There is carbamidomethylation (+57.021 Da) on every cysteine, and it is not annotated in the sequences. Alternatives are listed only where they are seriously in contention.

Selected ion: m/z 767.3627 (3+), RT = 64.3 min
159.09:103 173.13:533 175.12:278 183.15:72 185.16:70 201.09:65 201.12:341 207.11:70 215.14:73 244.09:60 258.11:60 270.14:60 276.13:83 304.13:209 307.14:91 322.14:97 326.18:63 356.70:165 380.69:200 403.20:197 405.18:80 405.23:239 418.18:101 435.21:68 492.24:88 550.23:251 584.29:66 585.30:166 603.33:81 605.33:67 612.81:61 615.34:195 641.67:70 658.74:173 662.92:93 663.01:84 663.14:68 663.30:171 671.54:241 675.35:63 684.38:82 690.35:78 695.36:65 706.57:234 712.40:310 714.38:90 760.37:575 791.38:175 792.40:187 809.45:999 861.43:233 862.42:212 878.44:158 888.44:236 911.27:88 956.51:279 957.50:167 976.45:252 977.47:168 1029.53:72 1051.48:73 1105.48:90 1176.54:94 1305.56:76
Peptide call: SISFSVVFQEAEDTPLDQCK
Estimated confidence: 0.99
Modifications: only the fixed ones
Precursor mass error: -0.7 ppm
Bond coverage: 11 of 19
From protein: FYVE and coiled-coil domain-containing protein 1 (FYCO1, Q9BQS8)
Residues the ladder does not order: S1-I2, S3-Q9, C19-K20
Marked peaks:
  307.14 y2
  435.21 y3
  550.23 y4
  663.30 y5
  760.37 y6
  380.69 y6++
  861.43 y7
  976.45 y8
  1105.48 y9
  1176.54 y10
  1305.56 y11
  201.12 b2
  418.18 y3-NH3
  270.14 b3-H2O
  173.13 a2
  304.13 internal SFS-H2O
  322.14 internal SFS
  405.18 internal FQE

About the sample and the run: Sample origin: Homo sapiens. The sample: strain: HEK293T; material: cells; treatment: paclitaxel (mitotic arrest); time: mitosis; medium: DMEM with 10% fetal bovine serum; extract: anti-FLAG immunoprecipitation, in-gel digest. The enzyme used for digestion was trypsin. Fragmentation: HCD; instrument: Q Exactive HF.